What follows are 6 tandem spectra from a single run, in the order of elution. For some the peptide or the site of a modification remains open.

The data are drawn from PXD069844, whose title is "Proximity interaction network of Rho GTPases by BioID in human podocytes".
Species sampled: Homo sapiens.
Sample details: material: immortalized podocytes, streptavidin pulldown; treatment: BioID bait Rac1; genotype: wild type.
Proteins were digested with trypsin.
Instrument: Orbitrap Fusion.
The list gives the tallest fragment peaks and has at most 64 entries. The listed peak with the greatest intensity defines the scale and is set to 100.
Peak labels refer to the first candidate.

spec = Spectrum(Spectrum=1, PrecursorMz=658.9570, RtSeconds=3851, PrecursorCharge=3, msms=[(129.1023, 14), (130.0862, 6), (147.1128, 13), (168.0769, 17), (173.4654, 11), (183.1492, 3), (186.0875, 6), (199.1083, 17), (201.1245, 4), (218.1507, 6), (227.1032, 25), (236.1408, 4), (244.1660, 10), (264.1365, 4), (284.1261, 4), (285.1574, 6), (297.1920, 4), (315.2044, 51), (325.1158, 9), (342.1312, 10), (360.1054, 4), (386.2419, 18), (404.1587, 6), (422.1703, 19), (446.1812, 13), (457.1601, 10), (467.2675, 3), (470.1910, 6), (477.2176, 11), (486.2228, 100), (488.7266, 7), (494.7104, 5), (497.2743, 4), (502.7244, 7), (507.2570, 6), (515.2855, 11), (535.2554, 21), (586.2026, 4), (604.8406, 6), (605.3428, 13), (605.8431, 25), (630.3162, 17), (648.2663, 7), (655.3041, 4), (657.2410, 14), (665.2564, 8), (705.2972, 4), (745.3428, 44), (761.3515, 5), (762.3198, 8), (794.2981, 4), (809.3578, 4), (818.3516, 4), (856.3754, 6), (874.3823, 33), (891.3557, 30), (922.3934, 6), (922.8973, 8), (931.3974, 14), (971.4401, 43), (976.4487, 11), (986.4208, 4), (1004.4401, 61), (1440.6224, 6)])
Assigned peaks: no ion series assigned
Top candidate: unknown

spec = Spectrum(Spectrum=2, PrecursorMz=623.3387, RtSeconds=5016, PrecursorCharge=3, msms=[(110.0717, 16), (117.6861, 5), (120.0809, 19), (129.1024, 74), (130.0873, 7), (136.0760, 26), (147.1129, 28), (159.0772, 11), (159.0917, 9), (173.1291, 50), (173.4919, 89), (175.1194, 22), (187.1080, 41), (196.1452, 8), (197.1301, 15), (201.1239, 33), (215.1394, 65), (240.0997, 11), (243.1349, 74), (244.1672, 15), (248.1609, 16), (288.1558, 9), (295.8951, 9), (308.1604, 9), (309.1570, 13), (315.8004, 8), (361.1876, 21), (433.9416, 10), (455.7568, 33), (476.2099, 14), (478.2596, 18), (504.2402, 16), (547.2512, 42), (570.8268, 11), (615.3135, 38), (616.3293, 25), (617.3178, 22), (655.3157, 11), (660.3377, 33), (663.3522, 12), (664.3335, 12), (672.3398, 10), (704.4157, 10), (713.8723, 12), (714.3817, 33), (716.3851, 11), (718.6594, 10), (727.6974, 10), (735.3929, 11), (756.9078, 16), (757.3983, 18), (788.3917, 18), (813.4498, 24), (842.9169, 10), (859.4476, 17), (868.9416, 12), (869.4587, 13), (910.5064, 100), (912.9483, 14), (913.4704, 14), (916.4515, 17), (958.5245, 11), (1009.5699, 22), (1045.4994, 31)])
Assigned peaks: 147.1129 [y1], 248.1609 [y2], 478.2596 [y4], 615.3135 [y5], 308.1604 [y5^2+], 714.3817 [y6], 813.4498 [y7], 910.5064 [y8], 455.7568 [y8^2+], 1009.5699 [y9], 756.9078 [y13^2+], 243.1349 [b2], 859.4476 [b7], 958.5245 [b8], 129.1024 [y1-18], 130.0873 [y1-17], 869.4587 [y15-17^2+], 215.1394 [a2], 663.3522 [PVVHTE internal], 110.0717 [immonium H]
Top candidate: LEISTK[Carboxymethyl]EVPVVHTETK
P(correct): 0.70

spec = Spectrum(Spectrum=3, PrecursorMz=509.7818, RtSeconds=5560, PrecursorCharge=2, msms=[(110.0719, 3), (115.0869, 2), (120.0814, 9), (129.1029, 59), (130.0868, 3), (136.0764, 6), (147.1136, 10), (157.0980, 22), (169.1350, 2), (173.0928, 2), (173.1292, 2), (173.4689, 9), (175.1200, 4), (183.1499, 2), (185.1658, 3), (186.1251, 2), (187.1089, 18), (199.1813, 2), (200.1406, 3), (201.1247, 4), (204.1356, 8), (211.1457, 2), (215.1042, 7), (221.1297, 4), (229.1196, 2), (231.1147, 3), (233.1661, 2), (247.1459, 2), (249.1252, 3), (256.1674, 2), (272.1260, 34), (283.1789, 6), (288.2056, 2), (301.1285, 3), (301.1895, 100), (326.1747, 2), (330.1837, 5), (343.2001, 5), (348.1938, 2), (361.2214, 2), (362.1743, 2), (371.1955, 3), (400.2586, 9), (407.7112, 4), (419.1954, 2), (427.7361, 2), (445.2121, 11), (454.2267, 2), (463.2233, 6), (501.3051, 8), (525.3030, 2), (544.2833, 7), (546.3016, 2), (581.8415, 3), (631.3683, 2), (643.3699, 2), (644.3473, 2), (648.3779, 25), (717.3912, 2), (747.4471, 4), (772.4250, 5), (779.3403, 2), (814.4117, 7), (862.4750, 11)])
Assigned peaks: 147.1136 [y1], 204.1356 [y2], 301.1895 [y3], 400.2586 [y4], 501.3051 [y5], 648.3779 [y6], 747.4471 [y7], 862.4750 [y8], 157.0980 [b2], 272.1260 [b3], 371.1955 [b4], 130.0868 [y1-17], 186.1251 [y2-18], 187.1089 [y2-17], 283.1789 [y3-18], 129.1029 [a2], 343.2001 [a4], 173.1292 [TV-28 internal], 201.1247 [TV internal], 215.1042 [VD internal], 221.1297 [FT-28 internal], 231.1147 [FT-18 internal], 247.1459 [VF internal], 249.1252 [FT internal], 330.1837 [VFT-18 internal], 348.1938 [VFT internal], 362.1743 [DVF internal], 463.2233 [DVFT internal], 120.0814 [immonium F]
Top candidate: GVDVFTVPGK
P(correct): 0.99
Modifications: none; Formula: C47H75N11O14; Mass error: -0.4 ppm; Matched intensity: 78%; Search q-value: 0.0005

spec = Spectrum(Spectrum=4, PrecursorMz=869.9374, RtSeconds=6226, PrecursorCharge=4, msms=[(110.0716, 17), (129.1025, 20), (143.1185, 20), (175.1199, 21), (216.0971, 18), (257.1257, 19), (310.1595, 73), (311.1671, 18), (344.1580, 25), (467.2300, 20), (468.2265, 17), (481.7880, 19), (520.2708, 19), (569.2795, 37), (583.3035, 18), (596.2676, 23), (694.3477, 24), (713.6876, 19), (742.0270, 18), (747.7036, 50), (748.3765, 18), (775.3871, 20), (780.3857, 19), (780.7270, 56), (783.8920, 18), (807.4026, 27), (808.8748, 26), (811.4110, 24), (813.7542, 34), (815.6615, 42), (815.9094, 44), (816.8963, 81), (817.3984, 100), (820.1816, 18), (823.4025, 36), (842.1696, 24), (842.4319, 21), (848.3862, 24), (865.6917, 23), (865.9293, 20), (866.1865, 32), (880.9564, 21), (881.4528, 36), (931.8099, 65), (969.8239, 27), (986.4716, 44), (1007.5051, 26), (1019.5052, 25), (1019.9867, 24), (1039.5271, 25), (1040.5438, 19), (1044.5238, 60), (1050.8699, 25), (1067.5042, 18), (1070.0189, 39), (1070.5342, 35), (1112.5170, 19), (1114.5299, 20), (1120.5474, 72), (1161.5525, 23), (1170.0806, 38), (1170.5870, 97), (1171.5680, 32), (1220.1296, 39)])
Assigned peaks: 175.1199 [y1], 467.2300 [y3], 596.2676 [y4], 823.4025 [y6], 986.4716 [y7], 1114.5299 [y8], 816.8963 [y13^2+], 880.9564 [y14^2+], 1019.5052 [y16^2+], 1070.0189 [y17^2+], 713.6876 [y17^3+], 1120.5474 [y18^2+], 1170.0806 [y19^2+], 780.3857 [y19^3+], 969.8239 [y22^3+], 1007.5051 [y23^3+], 1039.5271 [b7], 520.2708 [b7^2+], 1161.5525 [y19-17^2+], 311.1671 [b3-18], 865.6917 [precursor-17^4+], 344.1580 [SQQ internal], 569.2795 [DK[Biotin]V internal], 110.0716 [immonium H], 817.3984 [y13^2+ M+1], 881.4528 [y14^2+ M+1], 1170.5870 [y19^2+ M+1]
Top candidate: LSQQLDK[Biotin]VVTTNYKPVANHQYNIEYER
P(correct): 0.85
Modifications: biotinylation on K7; Formula: C154H238N42O48S; Mass error: +0.3 ppm; Matched intensity: 47%; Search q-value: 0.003

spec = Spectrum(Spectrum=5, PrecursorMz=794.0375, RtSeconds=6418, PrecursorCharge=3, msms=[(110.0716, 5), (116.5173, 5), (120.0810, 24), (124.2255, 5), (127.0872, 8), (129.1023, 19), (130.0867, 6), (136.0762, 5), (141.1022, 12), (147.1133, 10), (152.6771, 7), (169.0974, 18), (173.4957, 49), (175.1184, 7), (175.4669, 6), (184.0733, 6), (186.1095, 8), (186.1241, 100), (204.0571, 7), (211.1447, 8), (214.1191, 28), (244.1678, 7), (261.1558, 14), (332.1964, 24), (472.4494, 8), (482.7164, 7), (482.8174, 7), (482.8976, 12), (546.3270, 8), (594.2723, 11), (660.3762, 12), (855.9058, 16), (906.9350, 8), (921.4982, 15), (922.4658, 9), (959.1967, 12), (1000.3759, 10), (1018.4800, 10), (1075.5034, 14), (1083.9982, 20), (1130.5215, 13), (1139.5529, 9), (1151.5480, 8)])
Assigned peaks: 147.1133 [y1], 261.1558 [y2], 332.1964 [y3], 546.3270 [y5], 660.3762 [y6], 922.4658 [y8], 855.9058 [y14^2+], 1083.9982 [y18^2+], 214.1191 [b2], 129.1023 [y1-18], 130.0867 [y1-17], 186.1241 [a2], 110.0716 [immonium H], 120.0810 [immonium F]
Top candidate: NVNNEVHFFENNN[Deamidated]FNTIANK
P(correct): 0.45
Lower-ranked matches: NVNNEVHFFENN[Deamidated]NFNTIANK (prob. 0.20); NVNNEVHFFEN[Deamidated]NNFNTIANK (prob. 0.10); NVNNEVHFFENNNFN[Deamidated]TIANK (prob. 0.05)
Localization is not certain.

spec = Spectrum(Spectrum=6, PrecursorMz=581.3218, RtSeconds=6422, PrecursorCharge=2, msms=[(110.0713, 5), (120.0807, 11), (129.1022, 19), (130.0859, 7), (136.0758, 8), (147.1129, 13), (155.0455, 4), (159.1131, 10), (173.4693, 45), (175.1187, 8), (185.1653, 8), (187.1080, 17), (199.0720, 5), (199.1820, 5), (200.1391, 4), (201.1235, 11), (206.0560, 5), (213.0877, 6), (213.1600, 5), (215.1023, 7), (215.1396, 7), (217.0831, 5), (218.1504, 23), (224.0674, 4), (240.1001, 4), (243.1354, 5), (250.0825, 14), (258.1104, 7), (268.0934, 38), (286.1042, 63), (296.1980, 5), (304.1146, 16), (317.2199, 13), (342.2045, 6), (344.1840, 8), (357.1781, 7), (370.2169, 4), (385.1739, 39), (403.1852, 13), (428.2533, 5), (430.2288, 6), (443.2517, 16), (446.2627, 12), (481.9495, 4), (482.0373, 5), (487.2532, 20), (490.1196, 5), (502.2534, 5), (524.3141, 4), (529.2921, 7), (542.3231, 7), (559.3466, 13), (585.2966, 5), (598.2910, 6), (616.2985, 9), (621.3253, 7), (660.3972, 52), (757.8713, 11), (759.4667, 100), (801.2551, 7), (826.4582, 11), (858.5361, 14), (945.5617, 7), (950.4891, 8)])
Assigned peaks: 147.1129 [y1], 218.1504 [y2], 317.2199 [y3], 446.2627 [y4], 559.3466 [y5], 660.3972 [y6], 759.4667 [y7], 858.5361 [y8], 945.5617 [y9], 217.0831 [b2], 304.1146 [b3], 403.1852 [b4], 502.2534 [b5], 129.1022 [y1-18], 130.0859 [y1-17], 200.1391 [y2-18], 201.1235 [y2-17], 428.2533 [y4-18], 542.3231 [y5-17], 199.0720 [b2-18], 286.1042 [b3-18], 385.1739 [b4-18], 585.2966 [b6-18], 159.1131 [SV-28 internal], 187.1080 [SV internal], 215.1396 [TL internal], 243.1354 [LE internal], 342.2045 [LEV internal], 344.1840 [TLE internal], 443.2517 [VTLE internal]
Top candidate: [Formyl]-TSSVVTLEVAK
P(correct): 0.90
Modifications: formylation on the N-terminus; Formula: C50H88N12O19; Mass error: +0.2 ppm; Matched intensity: 63%; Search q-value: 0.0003